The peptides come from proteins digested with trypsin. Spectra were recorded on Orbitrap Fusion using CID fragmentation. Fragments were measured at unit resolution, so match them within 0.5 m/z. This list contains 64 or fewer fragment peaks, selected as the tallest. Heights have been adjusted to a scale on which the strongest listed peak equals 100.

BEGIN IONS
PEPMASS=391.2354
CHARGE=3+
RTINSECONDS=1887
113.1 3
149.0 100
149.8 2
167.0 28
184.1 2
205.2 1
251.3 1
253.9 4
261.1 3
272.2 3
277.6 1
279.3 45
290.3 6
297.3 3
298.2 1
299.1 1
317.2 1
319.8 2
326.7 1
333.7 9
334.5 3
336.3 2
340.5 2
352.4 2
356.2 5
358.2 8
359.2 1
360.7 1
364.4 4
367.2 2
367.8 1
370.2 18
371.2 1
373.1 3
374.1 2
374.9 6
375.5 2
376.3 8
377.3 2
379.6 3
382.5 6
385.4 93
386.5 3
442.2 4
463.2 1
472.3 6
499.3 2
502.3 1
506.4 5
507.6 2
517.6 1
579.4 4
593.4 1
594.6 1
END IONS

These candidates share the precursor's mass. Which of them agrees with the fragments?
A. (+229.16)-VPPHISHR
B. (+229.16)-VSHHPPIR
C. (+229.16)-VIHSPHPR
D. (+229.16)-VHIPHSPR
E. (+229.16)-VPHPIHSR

Option C. Ion matches (b and y): 2 for A, 3 for B, 12 for C, 7 for D and 2 for E.

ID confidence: 0.95
Labelled peaks: y4++ (253.9), y2 (272.2), y5++ (297.3), b4++ or b7+++ (333.7), b5++ (382.5), prec-H2O+++ (385.4), b7++ (499.3), y4 (506.4), b3 (579.4)